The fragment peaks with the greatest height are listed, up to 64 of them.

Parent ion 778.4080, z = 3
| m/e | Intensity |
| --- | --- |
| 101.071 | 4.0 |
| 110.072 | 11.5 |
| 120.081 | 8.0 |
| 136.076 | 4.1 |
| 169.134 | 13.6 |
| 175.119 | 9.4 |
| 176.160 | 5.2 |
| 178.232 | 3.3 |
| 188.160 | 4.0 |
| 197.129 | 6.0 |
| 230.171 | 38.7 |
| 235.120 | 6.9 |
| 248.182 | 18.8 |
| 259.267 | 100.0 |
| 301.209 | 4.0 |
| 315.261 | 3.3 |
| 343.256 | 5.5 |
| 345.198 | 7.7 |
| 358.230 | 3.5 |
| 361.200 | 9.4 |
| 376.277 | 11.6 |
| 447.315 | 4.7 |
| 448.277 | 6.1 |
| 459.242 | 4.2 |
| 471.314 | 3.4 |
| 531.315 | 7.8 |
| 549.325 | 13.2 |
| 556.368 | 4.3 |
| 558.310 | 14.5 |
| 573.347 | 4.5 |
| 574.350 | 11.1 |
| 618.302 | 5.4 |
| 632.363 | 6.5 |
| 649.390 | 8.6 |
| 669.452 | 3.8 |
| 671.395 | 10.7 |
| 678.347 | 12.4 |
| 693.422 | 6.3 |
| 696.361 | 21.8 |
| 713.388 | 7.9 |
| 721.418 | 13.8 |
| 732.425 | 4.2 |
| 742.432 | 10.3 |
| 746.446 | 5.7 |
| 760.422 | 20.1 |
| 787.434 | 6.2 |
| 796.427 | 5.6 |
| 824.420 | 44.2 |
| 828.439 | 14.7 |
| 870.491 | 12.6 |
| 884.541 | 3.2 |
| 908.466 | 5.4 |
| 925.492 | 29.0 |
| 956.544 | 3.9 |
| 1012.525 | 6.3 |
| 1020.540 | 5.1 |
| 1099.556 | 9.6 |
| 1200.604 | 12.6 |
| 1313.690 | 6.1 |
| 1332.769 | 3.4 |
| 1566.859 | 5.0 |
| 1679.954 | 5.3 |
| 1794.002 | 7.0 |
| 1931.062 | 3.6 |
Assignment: (+229.16)-AFTM(+15.99)QPVLTSSPPIGAEWR (99%)
Elemental formula: C103[13C]4H166N25[15N]O30S | Share of listed intensity explained: 46% | Cleavages seen: 14 of 18 | Organism: Bacillus subtilis
Explained peaks: 175.119 y1; 361.200 y2; 618.302 y5; 828.439 y7; 925.492 y8; 1012.525 y9; 1099.556 y10; 1200.604 y11; 1313.690 y12; 301.209 b1; 448.277 b2; 549.325 b3; 696.361 b4; 824.420 b5; 1020.540 b7; 908.466 y8-NH3; 531.315 b3-H2O; 632.363 b4-CH4SO; 678.347 b4-H2O; 760.422 b5-CH4SO; 956.544 b7-CH4SO; 796.427 a5; 101.071 imm. Q; 120.081 imm. F; 230.171 tag ion

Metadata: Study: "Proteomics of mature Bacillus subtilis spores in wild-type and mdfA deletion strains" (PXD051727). Sampled organism(s): Bacillus subtilis PY79. Experimental condition: strain: PY79; material: mature spores; extract: high pH reversed-phase peptide fraction; fraction: 6. enzyme=trypsin. The mass spectrometer used for acquisition was Orbitrap Fusion.